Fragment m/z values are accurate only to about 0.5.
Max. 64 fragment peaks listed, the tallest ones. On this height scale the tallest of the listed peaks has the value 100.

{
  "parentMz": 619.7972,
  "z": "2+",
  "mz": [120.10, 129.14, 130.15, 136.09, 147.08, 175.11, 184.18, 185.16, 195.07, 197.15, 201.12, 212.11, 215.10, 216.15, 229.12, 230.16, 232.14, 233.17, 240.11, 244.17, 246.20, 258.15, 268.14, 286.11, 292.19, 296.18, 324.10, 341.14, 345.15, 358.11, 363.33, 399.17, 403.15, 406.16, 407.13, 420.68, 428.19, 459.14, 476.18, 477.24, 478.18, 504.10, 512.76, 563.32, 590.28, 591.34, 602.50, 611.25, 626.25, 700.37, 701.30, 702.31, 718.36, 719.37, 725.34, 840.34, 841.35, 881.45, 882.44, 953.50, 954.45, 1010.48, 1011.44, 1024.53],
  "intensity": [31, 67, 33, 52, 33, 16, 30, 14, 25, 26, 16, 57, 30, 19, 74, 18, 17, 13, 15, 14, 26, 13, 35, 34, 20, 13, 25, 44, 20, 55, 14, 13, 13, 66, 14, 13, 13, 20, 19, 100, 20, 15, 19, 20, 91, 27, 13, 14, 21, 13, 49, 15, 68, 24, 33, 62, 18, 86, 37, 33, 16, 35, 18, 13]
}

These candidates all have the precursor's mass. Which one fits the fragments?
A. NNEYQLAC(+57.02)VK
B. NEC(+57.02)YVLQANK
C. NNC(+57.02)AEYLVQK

The answer is A.

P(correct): 99%
Peak assignments: 129.14 y1-18, 136.09 immonium Y, 147.08 y1, 201.12 a2, 212.11 b2-17, 229.12 b2, 246.20 y2, 341.14 b3-17, 358.11 b3, 406.16 y3, 407.13 y3 iso1, 459.14 y4-18, 477.24 y4, 478.18 y4 iso1, 504.10 b4-17, 590.28 y5, 591.34 y5 iso1, 700.37 y6-18, 718.36 y6, 719.37 y6 iso1, 881.45 y7, 882.44 y7 iso1, 1010.48 y8, 1011.44 y8 iso1